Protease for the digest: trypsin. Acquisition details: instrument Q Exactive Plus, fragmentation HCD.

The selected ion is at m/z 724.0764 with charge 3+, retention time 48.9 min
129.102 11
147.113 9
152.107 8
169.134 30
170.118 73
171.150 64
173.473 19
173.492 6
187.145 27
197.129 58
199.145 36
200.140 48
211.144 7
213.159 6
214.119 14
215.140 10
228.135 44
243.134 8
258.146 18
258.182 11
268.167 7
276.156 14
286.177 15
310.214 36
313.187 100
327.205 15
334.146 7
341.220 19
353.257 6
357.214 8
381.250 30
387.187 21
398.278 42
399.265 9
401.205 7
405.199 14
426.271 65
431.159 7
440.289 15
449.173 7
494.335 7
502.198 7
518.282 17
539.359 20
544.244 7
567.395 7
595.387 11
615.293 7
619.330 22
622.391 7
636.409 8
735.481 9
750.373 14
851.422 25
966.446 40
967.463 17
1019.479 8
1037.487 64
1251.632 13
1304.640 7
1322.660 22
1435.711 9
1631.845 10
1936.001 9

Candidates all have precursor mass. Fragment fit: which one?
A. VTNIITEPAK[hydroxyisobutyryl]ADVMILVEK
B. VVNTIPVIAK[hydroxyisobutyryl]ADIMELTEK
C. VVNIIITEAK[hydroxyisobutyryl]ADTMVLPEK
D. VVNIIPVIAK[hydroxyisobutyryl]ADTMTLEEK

Option: D; peptide: VVNIIPVIAK[hydroxyisobutyryl]ADTMTLEEK.

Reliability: 90%
Peak labels: 313.187 = b(3), 426.271 = b(4), 171.150 = a(2), 1037.487 = y(9), 197.129 = int PV, 200.140 = int NI-CO, 228.135 = int NI, 398.278 = a(4), 966.446 = y(8), 199.145 = b(2), 310.214 = int IPV, 381.250 = int PVIA, 169.134 = int PV-CO, 187.145 = int TL-CO, 851.422 = y(7), 1322.660 = y(11), 619.330 = y(5), 387.187 = y(3)-H2O, 539.359 = b(5), 341.220 = int NII, 258.146 = y(2)-H2O, 518.282 = y(4), 327.205 = int VNI, 286.177 = int AK[hydroxyisobutyryl], 440.289 = int VNII, 750.373 = y(6), 405.199 = y(3), 276.156 = y(2), 214.119 = int VN, 1251.632 = y(10), 595.387 = int PVIAK[hydroxyisobutyryl], 129.102 = y(1)-H2O, 258.182 = int AK[hydroxyisobutyryl]-CO, 1631.845 = y(14), 215.140 = int TL, 735.481 = b(7), 147.113 = y(1), 243.134 = int LE, 1019.479 = y(9)-H2O, 636.409 = b(6), 357.214 = int AK[hydroxyisobutyryl]A, 1304.640 = y(11)-H2O, 211.144 = int IP, 401.205 = int K[hydroxyisobutyryl]AD, 449.173 = int DTMT, 334.146 = int TMT, 213.159 = int VI